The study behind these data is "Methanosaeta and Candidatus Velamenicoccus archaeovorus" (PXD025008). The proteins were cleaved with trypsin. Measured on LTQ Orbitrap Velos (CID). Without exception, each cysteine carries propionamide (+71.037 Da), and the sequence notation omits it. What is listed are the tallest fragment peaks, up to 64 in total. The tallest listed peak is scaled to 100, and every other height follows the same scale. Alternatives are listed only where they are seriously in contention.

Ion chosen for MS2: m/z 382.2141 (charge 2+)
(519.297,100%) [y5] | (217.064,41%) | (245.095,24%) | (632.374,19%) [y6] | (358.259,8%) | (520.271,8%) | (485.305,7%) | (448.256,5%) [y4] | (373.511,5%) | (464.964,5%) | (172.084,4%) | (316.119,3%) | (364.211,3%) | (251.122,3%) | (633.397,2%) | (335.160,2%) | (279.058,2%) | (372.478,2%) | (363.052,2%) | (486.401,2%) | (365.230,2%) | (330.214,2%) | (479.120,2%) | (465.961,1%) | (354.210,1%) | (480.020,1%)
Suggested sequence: MIALMGK
Match confidence: strong
Also possible: none found
PTMs: none
Formula: C33H62N8O8S2
Calculated monoisotopic mass: 762.4132 Da
Cleavages seen: 3 of 6
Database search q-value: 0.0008
Observed mass: 762.414 Da
Order not shown by the fragments: L4-K7